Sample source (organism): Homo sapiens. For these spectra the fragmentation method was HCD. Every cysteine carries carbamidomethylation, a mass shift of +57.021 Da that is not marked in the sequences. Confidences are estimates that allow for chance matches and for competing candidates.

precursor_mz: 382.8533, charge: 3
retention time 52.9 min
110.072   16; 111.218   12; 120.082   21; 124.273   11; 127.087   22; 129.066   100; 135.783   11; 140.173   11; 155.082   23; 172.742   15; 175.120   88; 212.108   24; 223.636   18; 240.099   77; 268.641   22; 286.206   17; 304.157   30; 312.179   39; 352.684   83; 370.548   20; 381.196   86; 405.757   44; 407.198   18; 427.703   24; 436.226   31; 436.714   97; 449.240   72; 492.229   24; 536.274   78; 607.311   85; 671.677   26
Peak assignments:
- y1 +R, 175.12
- y2 +H, 312.18
- y3 +H, 449.24
- y4 +S, 536.27
- y4^2, 268.64
- y5 +A, 607.31
- y5^2, 304.16
- y6^2 +P, 352.68
- y7^2 +G, 381.20
- y8-H2O^2, 436.23
- y8-NH3^2, 436.71
- b2-H2O, 240.10
- int GP-CO, 127.09
- int GP, 155.08
- H immonium, 110.07
Sequence: EQQGPASHHR - 99%
Chemical formula: C46H71N19O16; Error: +4.7 ppm; Matched intensity: 68%; Bond coverage: 7 of 9; From protein: Gastrin (GAST, P01350); Residues: 48-57; Protein's organism: Homo sapiens; Residues whose order the peaks leave open: E1-Q3